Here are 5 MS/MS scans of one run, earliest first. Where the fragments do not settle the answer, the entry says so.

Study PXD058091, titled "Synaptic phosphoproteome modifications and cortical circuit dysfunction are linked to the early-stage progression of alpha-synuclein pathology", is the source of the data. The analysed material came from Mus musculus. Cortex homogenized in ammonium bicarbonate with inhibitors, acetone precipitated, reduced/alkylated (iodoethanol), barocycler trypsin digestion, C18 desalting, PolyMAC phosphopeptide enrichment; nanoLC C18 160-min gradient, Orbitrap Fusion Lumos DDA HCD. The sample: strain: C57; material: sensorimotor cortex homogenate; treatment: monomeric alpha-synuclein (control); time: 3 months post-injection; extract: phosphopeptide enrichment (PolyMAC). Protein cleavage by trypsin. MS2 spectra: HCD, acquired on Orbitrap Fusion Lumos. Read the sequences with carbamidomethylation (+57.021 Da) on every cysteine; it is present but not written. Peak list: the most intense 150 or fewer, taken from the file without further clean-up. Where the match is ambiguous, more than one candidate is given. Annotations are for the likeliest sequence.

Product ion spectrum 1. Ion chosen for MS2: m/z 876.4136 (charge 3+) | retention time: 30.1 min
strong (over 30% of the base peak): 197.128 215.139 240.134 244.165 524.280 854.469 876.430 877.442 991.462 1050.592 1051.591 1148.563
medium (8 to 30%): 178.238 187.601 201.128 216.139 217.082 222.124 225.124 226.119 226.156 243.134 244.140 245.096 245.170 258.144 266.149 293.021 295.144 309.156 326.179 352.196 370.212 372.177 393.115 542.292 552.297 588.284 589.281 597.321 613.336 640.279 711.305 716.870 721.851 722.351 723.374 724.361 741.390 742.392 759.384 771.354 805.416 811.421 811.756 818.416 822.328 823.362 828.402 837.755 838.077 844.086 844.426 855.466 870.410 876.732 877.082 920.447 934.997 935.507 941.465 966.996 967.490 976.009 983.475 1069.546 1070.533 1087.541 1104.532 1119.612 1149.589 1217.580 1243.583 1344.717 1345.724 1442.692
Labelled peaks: 1050.592 is y11-H3PO4; 244.165 is y2; 215.139 is a2; 854.469 is y9-H3PO4; 1148.563 is y11; 1051.591 is y11-H3PO4 iso1; 741.390 is y8-H3PO4; 243.134 is b2; 370.212 is y4-H3PO4; 1442.692 is y14-H3PO4; 613.336 is y7-H3PO4; 711.305 is y7; 225.124 is b2-H2O; 588.284 is PM(+15.99)QSK internal; 855.466 is y9-H3PO4 iso1; 372.177 is b3; 822.328 is y8-NH3; 542.292 is y6-H3PO4; 1069.546 is b9-H2O; 640.279 is y6; 1217.580 is y12-H3PO4; 245.170 is y2 iso1; 870.410 is precursor-H2O 3+; 226.156 is y2-H2O; 1087.541 is b9; 742.392 is y8-H3PO4 iso1; 393.115 is PQS(+79.97) internal; 721.851 is y14-H3PO4 2+; 722.351 is y14-H3PO4 2+ iso1; 597.321 is b5
Proposed sequence: ELEKPM(+15.99)QSKPQS(+79.97)PVIQATAGS(+79.97)PK (confidence 98%)
Molecular formula: C106H181N29O42P2S; Stretches of unproven order: E1-L2, K4-P5, M6-K9, P10-S12, P13-Q16, T18-S21, P22-K23

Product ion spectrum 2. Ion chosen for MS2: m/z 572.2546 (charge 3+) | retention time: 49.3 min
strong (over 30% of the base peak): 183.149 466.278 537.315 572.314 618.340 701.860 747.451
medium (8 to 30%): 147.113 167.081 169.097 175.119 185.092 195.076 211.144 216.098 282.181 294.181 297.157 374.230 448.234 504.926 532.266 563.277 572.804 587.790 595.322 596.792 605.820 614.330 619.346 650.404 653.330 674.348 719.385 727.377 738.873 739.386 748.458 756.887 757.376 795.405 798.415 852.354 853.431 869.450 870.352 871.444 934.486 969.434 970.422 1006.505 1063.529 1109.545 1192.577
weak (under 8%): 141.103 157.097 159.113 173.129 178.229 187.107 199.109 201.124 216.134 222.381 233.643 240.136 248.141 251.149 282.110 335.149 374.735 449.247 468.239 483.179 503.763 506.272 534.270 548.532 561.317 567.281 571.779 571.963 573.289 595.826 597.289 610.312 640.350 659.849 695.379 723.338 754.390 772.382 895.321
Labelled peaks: 618.340 is y5; 448.234 is y3; 719.385 is y6; 175.119 is y1; 619.346 is y5 iso1; 167.081 is b2-H3PO4; 934.486 is y8; 561.317 is y4; 335.149 is y2; 483.179 is b5-H3PO4; 895.321 is b8
Proposed sequence: S(+79.97)PSDNSLNTTGIICR (confidence 55%); or SPS(+79.97)DNSLNTTGIICR (confidence 15%); or SPSDNS(+79.97)LNTTGIICR (confidence 15%)
Positional isomers that this scan does not fully resolve.

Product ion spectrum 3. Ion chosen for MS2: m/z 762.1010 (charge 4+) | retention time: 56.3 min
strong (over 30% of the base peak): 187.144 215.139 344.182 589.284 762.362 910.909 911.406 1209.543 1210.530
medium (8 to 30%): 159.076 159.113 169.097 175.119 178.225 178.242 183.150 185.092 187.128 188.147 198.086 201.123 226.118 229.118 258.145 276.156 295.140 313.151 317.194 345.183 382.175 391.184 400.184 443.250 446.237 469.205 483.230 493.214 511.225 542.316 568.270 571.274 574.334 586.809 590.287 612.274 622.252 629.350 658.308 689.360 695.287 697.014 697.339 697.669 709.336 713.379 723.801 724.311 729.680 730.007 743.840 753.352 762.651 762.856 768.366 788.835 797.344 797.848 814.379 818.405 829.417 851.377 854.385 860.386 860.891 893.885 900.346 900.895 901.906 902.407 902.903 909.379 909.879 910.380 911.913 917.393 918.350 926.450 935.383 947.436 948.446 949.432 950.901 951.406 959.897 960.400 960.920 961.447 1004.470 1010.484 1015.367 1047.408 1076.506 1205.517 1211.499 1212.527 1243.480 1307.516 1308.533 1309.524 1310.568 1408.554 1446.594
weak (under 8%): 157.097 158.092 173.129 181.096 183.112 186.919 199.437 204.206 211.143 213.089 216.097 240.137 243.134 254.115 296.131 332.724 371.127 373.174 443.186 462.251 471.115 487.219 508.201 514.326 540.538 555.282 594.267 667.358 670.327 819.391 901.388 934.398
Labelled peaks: 187.144 is a2; 215.139 is b2; 344.182 is b3; 589.284 is y5; 1209.543 is y10-H3PO4; 911.406 is y17-H3PO4 2+ iso1; 910.909 is y17-H3PO4 2+; 1307.516 is y10; 960.400 is y17 2+ iso1; 276.156 is y2; 911.913 is y17-H3PO4 2+ iso2; 443.250 is b4; 590.287 is y5 iso1; 951.406 is y17-H2O 2+ iso1; 959.897 is y17 2+; 400.184 is SPSQ internal; 542.316 is b5; 949.432 is y8-H3PO4; 391.184 is y3; 258.145 is y2-H2O; 313.151 is PSQ internal; 1310.568 is y11-H3PO4; 909.879 is y16 2+ iso1; 860.891 is y16-H3PO4 2+ iso1; 345.183 is b3 iso1; 860.386 is y16-H3PO4 2+; 658.308 is y6-H3PO4; 295.140 is y5 2+; 629.350 is b6; 1047.408 is y8; 188.147 is a2 iso1; 950.901 is y17-H2O 2+; 571.274 is y5-H2O; 910.380 is y16 2+ iso2; 1408.554 is y11; 909.379 is y16 2+; 198.086 is GSA-H2O internal; 514.326 is a5; 216.097 is GSA internal; 373.174 is y3-H2O
Proposed sequence: TLEVVSPSQSVTGSAGHTPYYQS(+79.97)PTDEK (confidence 99%)
Molecular formula: C128H198N33O51P; Stretches of unproven order: T1-L2, P7-V11, G13-H17, P19-Y20, Y21-S23, P24-T25, E27-K28

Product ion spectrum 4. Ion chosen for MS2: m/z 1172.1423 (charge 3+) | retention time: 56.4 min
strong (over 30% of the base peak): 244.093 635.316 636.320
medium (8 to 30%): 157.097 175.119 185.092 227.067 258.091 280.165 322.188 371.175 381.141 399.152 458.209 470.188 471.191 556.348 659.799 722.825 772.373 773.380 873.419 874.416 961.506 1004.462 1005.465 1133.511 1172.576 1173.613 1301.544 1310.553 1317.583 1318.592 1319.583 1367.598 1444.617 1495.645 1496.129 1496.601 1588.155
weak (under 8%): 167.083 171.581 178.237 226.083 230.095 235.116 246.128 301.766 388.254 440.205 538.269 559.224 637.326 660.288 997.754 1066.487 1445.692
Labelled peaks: 635.316 is y5; 244.093 is b2; 636.320 is y5 iso1; 1317.583 is y11; 258.091 is PC internal; 772.373 is y6; 1318.592 is y11 iso1; 1004.462 is y8; 227.067 is b2-NH3; 322.188 is y2; 185.092 is SP internal; 1310.553 is y25-NH3 2+; 371.175 is PCL internal; 1444.617 is y13-NH3; 157.097 is GV internal; 874.416 is y7 iso1; 873.419 is y7; 1133.511 is y9; 458.209 is PCLS internal; 1005.465 is y8 iso1; 175.119 is y1; 773.380 is y6 iso1; 637.326 is y5 iso2; 167.083 is SP-H2O internal; 230.095 is PC-CO internal; 226.083 is b2-H2O
Proposed sequence: DQPS(+79.97)PCLSSAEDSGVEEGQGSPSEMTHPSEFR (confidence 30%); or DQPSPCLSSAEDSGVEEGQGS(+79.97)PSEMTHPSEFR (confidence 25%); or DQPSPCLS(+79.97)SAEDSGVEEGQGSPSEMTHPSEFR (confidence 10%); or DQPSPCLSS(+79.97)AEDSGVEEGQGSPSEMTHPSEFR (confidence 10%)
Positional isomers that this scan does not fully resolve.

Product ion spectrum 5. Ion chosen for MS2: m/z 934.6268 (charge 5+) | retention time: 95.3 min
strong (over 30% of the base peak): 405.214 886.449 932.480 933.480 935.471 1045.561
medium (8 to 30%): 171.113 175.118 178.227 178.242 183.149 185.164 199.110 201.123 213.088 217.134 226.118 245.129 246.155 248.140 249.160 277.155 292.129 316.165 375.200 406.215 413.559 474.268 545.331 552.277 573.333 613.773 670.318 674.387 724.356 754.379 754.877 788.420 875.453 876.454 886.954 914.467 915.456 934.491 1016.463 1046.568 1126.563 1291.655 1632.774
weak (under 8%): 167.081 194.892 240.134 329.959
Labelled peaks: 932.480 is y9; 405.214 is b3; 933.480 is y9 iso1; 1045.561 is y10; 875.453 is y8; 249.160 is a2; 914.467 is y9-H2O; 915.456 is y9-NH3; 474.268 is y4; 292.129 is YQ internal; 573.333 is y5; 217.134 is FP-CO internal; 246.155 is y2; 245.129 is FP internal; 277.155 is b2; 175.118 is y1; 316.165 is PFA internal; 788.420 is y7; 1046.568 is y10 iso1; 674.387 is y6; 876.454 is y8 iso1; 934.491 is y9 iso2; 552.277 is b4; 375.200 is y3; 406.215 is b3 iso1; 213.088 is PD internal; 201.123 is TV internal; 171.113 is AV internal
Proposed sequence: IYQFPDCDSDEDEDFKLQDQALKES(+79.97)IPFAVIGSNTVVEAR (confidence 60%); or IYQFPDCDS(+79.97)DEDEDFKLQDQALKESIPFAVIGSNTVVEAR (confidence 30%)
Positional isomers that this scan does not fully resolve.